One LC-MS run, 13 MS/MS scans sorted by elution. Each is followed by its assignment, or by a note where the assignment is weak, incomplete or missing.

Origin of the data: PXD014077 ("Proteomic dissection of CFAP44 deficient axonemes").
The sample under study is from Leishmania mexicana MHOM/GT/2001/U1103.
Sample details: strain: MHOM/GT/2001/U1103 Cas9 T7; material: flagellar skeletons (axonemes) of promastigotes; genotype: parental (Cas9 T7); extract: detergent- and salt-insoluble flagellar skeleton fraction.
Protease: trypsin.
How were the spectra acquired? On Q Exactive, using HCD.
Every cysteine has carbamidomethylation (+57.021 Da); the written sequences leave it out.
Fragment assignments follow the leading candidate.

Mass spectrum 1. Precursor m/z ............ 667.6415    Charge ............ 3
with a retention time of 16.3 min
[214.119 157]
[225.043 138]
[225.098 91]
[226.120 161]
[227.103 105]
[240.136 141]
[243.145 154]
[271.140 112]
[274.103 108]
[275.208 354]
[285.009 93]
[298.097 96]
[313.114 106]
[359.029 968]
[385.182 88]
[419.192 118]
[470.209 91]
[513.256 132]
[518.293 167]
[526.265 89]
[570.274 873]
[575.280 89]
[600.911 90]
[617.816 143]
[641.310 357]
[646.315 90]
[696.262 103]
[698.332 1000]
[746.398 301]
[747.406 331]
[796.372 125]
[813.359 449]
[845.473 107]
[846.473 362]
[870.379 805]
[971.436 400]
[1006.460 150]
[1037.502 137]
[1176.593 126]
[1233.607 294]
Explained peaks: internal NV = 214.12, internal HS = 225.10, internal PE = 227.10, a3 = 243.15, b3 = 271.14, internal TGN[Deamidated] = 274.10, b4 = 385.18, y5 = 513.26, y6 = 570.27, y7 = 641.31, y8 = 698.33, y9 = 813.36, y10 = 870.38, y11 = 971.44
Candidate sequences:
1) GNVNKPEGYATGN[Deamidated]GAGGGHSR, probability 90%
Mods: deamidation on N13
Theoretical neutral mass: 1999.9096 Da
Share of listed intensity explained: 49%
Organism: Leishmania mexicana

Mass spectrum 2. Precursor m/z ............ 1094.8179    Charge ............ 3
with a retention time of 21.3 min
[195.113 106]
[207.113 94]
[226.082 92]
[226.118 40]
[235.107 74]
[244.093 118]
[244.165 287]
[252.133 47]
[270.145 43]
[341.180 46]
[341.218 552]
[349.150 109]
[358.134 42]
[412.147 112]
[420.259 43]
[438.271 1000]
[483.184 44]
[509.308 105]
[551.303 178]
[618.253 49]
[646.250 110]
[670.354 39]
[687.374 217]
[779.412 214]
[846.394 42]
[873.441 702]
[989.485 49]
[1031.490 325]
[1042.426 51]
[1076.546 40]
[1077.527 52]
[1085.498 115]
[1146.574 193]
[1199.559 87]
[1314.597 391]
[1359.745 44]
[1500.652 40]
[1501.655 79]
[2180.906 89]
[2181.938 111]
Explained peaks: a2 = 207.11, internal EGG-H2O = 226.08, internal GAP = 226.12, b2 = 235.11, internal EGG = 244.09, y2 = 244.17, internal PAT-H2O = 252.13, internal PAT = 270.15, internal APAT = 341.18, y3 = 341.22, b3 = 349.15, internal NEGG = 358.13, y4-H2O = 420.26, y4 = 438.27, y5 = 509.31, b7-NH3 = 646.25
Candidate sequences:
1) YANEGGAPATAASGAADDGHDDKENDAAEAPPPK picked at isotope +2, probability 60%

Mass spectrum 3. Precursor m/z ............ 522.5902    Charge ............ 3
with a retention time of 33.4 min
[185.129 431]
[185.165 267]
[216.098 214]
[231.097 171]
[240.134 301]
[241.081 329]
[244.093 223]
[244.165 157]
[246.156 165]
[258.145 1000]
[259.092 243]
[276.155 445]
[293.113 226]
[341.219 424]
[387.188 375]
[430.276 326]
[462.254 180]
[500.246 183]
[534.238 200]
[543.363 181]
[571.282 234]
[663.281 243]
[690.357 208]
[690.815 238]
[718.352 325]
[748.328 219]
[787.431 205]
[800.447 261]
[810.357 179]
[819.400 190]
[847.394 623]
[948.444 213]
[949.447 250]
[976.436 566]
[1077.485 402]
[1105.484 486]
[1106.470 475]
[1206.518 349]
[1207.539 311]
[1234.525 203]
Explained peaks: b2 = 185.13, y2-H2O = 258.15, y2 = 276.16, y3-H2O = 387.19, internal VDRE = 500.25, y4 = 534.24, y5 = 663.28, y11²⁺ = 690.82, y6 = 810.36
Candidate sequences:
1) ALVDREAFEEEEK picked at isotope +1, probability 90%
Mods: none
Theoretical neutral mass: 1563.7417 Da
Share of listed intensity explained: 27%
Organism: Leishmania mexicana

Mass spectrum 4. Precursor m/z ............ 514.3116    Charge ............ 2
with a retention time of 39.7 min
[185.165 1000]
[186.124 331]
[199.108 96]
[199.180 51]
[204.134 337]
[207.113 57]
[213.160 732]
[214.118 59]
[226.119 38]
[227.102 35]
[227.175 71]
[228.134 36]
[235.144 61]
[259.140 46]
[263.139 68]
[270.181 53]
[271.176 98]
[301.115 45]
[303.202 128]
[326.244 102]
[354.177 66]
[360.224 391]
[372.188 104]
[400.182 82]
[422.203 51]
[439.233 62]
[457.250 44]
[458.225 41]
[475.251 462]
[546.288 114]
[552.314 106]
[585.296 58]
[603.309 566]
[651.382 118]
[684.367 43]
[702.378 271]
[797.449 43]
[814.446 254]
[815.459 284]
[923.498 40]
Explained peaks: a2 = 185.17, y2-H2O = 186.12, y2 = 204.13, b2 = 213.16, internal GVG = 214.12, internal VGA = 228.13, internal LVG = 270.18, internal GAN[Deamidated]G = 301.12, y3 = 303.20, b3 = 326.24, y4 = 360.22, y5-NH3 = 458.23, y5 = 475.25, y6 = 546.29, y7 = 603.31, y8 = 702.38, y9 = 815.46
Candidate sequences:
1) IVLVGAN[Deamidated]GVGK, probability 98%
Mods: deamidation on N7
Theoretical neutral mass: 1026.6073 Da
Share of listed intensity explained: 75%
Organism: Leishmania mexicana

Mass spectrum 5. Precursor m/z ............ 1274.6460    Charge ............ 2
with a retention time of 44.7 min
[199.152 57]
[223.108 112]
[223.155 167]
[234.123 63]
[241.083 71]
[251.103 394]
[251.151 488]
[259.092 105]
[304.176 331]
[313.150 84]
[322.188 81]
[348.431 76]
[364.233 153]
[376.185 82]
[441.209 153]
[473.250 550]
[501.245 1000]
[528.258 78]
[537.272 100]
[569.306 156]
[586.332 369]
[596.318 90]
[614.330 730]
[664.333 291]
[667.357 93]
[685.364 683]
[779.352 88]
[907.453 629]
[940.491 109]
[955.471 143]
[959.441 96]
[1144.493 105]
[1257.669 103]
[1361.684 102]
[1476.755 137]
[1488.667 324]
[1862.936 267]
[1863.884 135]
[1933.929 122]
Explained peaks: a2 = 223.11, internal LH-CO = 223.16, b2 = 251.10, internal LH = 251.15, internal HLA = 322.19, internal LHL = 364.23, a4 = 473.25, b4 = 501.25, y4 = 537.27, a5 = 586.33, b5-H2O = 596.32, b5 = 614.33, b6-H2O = 667.36, b6 = 685.36, y8 = 907.45, b9 = 940.49, y12-H2O = 1361.68, y13 = 1476.76, y18 = 1933.93
Candidate sequences:
1) SYLHLAPSAMPN[Deamidated]TQKPSSVNFEK picked at isotope +1, probability 55%
2) SYLHLAPSAMPNTQKPSSVNFEK picked at isotope +2, probability 15%
3) SYLHLAPSAMPNTQ[Deamidated]KPSSVNFEK picked at isotope +1, probability 15%
A deamidated peptide is hard to tell from a heavier isotope of the unmodified one.

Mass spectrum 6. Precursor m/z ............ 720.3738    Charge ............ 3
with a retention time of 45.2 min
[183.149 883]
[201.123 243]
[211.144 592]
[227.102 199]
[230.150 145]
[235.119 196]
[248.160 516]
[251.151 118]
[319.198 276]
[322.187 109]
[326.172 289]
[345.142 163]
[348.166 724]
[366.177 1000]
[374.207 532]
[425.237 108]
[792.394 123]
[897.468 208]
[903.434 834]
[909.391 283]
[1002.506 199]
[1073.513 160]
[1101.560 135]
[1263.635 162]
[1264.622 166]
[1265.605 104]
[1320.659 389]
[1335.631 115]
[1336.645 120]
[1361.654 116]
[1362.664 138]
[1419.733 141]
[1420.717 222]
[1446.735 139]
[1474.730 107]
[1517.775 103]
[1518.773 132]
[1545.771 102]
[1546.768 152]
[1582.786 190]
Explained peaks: a2 = 201.12, y2-H2O = 230.15, y2 = 248.16, y3 = 319.20, b3-H2O = 348.17, b3 = 366.18, internal PIY = 374.21, y11 = 1263.64, y12 = 1320.66, y13 = 1419.73, y14 = 1582.79
Candidate sequences:
1) DLHPIYVGPNDRDAYLATK picked at isotope +1, probability 90%
Mods: none
Theoretical neutral mass: 2157.0855 Da
Share of listed intensity explained: 41%
Organism: Leishmania mexicana

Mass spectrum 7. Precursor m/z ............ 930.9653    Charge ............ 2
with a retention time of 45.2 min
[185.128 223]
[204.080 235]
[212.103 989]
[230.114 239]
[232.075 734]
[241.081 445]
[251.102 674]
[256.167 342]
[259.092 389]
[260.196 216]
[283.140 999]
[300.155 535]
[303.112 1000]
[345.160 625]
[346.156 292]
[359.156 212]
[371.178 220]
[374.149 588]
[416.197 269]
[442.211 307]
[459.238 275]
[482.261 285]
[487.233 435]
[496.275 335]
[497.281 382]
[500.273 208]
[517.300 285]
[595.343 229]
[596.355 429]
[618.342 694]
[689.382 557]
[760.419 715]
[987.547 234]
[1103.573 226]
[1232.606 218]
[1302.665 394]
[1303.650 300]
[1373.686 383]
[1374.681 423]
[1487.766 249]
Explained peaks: internal ALA = 256.17, y2 = 260.20, b3 = 303.11, internal CAL = 345.16, a4 = 346.16, internal TQE = 359.16, b4 = 374.15, internal ACAL = 416.20, a5 = 459.24, b5 = 487.23, y4-NH3 = 500.27, y4 = 517.30, y5 = 618.34, y6 = 689.38, y7 = 760.42, y9 = 987.55, y13 = 1373.69, y13+i = 1374.68
Candidate sequences:
1) AACALAAEDNIAATQELK picked at isotope +1, probability 95%
Mods: only the fixed ones
Theoretical neutral mass: 1858.9095 Da
Share of listed intensity explained: 46%
Organism: Leishmania mexicana

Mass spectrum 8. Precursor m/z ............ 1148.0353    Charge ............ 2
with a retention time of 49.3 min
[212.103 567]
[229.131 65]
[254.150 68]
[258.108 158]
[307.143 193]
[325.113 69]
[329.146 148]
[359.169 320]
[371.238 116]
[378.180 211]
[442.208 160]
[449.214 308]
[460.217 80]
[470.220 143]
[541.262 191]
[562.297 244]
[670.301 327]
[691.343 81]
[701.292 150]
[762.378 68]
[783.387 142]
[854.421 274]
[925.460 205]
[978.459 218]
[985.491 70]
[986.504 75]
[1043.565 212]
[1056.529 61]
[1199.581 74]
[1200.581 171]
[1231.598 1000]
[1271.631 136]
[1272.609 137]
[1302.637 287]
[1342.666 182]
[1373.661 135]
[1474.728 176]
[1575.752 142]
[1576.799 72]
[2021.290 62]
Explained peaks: internal PN = 212.10, internal PGV = 254.15, y2 = 307.14, internal GSSP = 329.15, internal PNF = 359.17, y3 = 378.18, y4 = 449.21, internal PNFT = 460.22, internal PGVSEA = 541.26, y5 = 562.30, y6 = 691.34, b7-H2O = 701.29, y7 = 762.38, y9 = 978.46, y12 = 1231.60, y13 = 1302.64, y14 = 1373.66, y15 = 1474.73, y16 = 1575.75
Candidate sequences:
1) EGSSPNFTTAAPGVSEAELAACK picked at isotope +1, probability 99%
Mods: only the fixed ones
Theoretical neutral mass: 2293.0532 Da
Share of listed intensity explained: 61%
Organism: Leishmania mexicana

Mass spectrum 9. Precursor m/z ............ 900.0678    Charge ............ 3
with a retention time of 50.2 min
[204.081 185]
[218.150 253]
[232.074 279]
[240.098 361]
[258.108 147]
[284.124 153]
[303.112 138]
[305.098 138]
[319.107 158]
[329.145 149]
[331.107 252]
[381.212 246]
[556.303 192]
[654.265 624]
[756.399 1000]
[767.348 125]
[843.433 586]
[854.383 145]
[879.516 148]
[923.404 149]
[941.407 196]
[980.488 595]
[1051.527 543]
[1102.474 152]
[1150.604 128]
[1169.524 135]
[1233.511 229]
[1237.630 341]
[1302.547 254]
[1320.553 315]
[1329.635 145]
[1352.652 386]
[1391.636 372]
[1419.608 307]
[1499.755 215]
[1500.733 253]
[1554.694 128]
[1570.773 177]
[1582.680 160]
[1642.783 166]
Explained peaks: internal CAA = 303.11, internal CAS = 319.11, b3-H2O = 331.11, y8 = 756.40, y9 = 843.43, y10 = 980.49, y11 = 1051.53, y12 = 1150.60, y13 = 1237.63, y14 = 1352.65, y16 = 1570.77
Candidate sequences:
1) STCASAGNFCAAFDSVAHSPASASPAR picked at isotope +1, probability 90%
Mods: only the fixed ones
Theoretical neutral mass: 2696.1707 Da
Share of listed intensity explained: 41%
Organism: Leishmania mexicana

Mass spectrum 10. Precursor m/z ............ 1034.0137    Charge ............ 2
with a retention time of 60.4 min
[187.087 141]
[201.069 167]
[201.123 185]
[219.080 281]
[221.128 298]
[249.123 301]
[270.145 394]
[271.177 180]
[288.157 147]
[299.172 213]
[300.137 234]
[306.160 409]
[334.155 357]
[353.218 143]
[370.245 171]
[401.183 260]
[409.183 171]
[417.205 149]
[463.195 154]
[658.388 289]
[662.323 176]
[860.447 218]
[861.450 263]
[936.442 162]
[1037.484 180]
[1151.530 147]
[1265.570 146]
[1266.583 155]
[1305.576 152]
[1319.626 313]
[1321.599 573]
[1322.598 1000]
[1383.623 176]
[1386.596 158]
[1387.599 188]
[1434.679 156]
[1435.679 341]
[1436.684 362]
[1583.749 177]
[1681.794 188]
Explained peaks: a4 = 271.18, b4 = 299.17, y14-CH4SO = 1319.63, y14 = 1383.62
Candidate sequences:
1) GAGLVWVPTASM[Oxidation]AAASQSSMK picked at isotope +1, probability 35%
2) GAGLVWVPTASMAAASQSSM[Oxidation]K picked at isotope +1, probability 15%
3) DTTVTASGRPFSVDEVVMR, probability 10%

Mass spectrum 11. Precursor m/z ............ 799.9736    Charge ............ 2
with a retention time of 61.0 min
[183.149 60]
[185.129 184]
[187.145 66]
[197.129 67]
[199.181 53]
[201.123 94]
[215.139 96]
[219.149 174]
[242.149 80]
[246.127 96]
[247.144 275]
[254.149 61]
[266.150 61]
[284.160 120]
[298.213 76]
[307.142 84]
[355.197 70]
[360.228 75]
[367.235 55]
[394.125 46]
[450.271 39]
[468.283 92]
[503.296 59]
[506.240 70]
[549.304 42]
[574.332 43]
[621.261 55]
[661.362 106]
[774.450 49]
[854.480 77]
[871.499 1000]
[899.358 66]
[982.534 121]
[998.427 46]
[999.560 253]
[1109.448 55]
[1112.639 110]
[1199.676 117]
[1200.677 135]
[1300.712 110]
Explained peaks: b2 = 185.13, internal LT-CO = 187.15, internal LT-H2O = 197.13, internal SL = 201.12, internal LT = 215.14, internal LQ = 242.15, b3 = 298.21, b5-H2O = 468.28, y5 = 503.30, y6 = 574.33, y7 = 661.36, y8 = 774.45, y9-NH3 = 854.48, y9 = 871.50, y10-NH3 = 982.53, y10 = 999.56, y11 = 1112.64, y12 = 1199.68, y12+i = 1200.68, y13 = 1300.71
Candidate sequences:
1) ALLTSLQPISAGASLR picked at isotope +1, probability 99%
Mods: none
Theoretical neutral mass: 1596.9199 Da
Share of listed intensity explained: 65%
Organism: Leishmania mexicana

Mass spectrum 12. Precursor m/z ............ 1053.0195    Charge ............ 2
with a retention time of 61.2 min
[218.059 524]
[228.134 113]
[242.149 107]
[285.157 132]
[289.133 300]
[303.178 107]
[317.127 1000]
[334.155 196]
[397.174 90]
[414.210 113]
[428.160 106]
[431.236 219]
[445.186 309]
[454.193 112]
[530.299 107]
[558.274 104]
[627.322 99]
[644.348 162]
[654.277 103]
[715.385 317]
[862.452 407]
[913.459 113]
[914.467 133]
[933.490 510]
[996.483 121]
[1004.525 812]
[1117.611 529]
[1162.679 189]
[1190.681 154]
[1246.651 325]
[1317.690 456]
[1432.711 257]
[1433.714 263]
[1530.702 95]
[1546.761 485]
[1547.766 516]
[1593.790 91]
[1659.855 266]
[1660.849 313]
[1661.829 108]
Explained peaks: b2 = 218.06, internal VQ = 228.13, internal QL = 242.15, internal GVQ = 285.16, a3 = 289.13, y2 = 303.18, b3 = 317.13, y3-NH3 = 414.21, b4-NH3 = 428.16, y3 = 431.24, b4 = 445.19, y4 = 530.30, b5 = 558.27, y5-NH3 = 627.32, y5 = 644.35, y6 = 715.39, y7 = 862.45, y8 = 933.49, y9 = 1004.53, y10 = 1117.61, y11 = 1246.65, y12 = 1317.69, y13 = 1432.71, y13+i = 1433.71, y14 = 1546.76, y14+i = 1547.77, y15 = 1659.86, y15+i = 1660.85
Candidate sequences:
1) CGVQLNDAEIAAFANVQQR picked at isotope +1, probability 99%
Mods: only the fixed ones
Theoretical neutral mass: 2103.0167 Da
Share of listed intensity explained: 86%
Organism: Leishmania mexicana

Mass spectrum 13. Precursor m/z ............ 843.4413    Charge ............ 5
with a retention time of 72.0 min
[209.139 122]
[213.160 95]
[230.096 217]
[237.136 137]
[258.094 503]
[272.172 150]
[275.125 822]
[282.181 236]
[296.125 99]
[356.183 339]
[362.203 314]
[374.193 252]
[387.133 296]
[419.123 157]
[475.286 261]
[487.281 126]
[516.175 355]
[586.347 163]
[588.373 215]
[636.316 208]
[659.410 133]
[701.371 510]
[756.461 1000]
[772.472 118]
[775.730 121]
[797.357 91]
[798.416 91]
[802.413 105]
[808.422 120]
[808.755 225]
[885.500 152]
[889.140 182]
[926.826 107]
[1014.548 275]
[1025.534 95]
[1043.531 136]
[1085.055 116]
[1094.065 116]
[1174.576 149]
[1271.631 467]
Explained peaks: internal HV-CO = 209.14, internal VL = 213.16, internal HV = 237.14, b2 = 275.13, internal PIA = 282.18, b3-H2O = 356.18, y4 = 362.20, b3 = 374.19, internal PCE = 387.13, internal CEE = 419.12, y5 = 475.29, b4 = 487.28, internal PCEE = 516.18, b5 = 586.35, y6 = 588.37, y12²⁺ = 636.32, y7 = 659.41, b6 = 701.37, y8 = 756.46, b7 = 798.42, b16-H2O²⁺ = 802.41, b23³⁺ = 808.42, b23³⁺+i = 808.76, y9 = 885.50, y10 = 1014.55, b20²⁺ = 1043.53, b21-H2O²⁺ = 1085.06, b21²⁺ = 1094.07, y11 = 1174.58, y12 = 1271.63
Candidate sequences:
1) HHVLVDPIASASTGHVTSYITHVLQLYPCEEPALLGSAK picked at isotope +2, probability 90%
Mods: only the fixed ones
Theoretical neutral mass: 4210.1521 Da
Share of listed intensity explained: 82%
Organism: Leishmania mexicana